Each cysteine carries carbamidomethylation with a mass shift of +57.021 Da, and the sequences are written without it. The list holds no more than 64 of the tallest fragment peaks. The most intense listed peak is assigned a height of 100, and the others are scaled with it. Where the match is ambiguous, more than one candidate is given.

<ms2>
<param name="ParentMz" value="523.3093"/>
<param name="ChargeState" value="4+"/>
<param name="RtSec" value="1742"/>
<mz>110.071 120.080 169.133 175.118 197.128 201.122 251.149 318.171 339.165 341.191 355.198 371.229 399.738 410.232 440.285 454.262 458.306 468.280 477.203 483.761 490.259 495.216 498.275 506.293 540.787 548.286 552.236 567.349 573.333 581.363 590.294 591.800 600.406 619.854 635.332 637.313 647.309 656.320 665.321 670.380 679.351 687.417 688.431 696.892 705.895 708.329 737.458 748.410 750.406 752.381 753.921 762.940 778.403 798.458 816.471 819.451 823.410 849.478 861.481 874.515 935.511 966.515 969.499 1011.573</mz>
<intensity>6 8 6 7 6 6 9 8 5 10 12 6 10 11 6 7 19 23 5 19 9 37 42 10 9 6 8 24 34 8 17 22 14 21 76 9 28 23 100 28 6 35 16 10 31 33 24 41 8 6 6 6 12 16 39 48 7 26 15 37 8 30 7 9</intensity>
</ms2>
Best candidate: VPVSALLATGAVHHHLVQLK [0.99]
Modifications: none
Formula: C96H160N28O24
Error: -3.8 ppm
Share of listed intensity explained: 23%
Bonds covered: 10 of 19
Order not fixed by the main ion series: V1-P2, V3-A5, G10-V12, L16-K20
Peak labels:
110.071: imm. H
169.133: a2
197.128: b2
371.229: y3-NH3
454.262: b5
468.280: PVSAL internal
506.293: y8²⁺
567.349: b6
581.363: PVSALL internal
600.406: y5
619.854: y11²⁺
670.380: y12²⁺
696.892: y13-H2O²⁺
705.895: y13²⁺
737.458: y6
753.921: y14-NH3²⁺
874.515: y7
1011.573: y8

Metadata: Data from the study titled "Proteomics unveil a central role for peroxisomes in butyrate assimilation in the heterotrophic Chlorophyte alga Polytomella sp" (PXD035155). Species of origin: Polytomella sp. SAG 198.80. The digestion used trypsin. Acquisition was done on Q Exactive HF.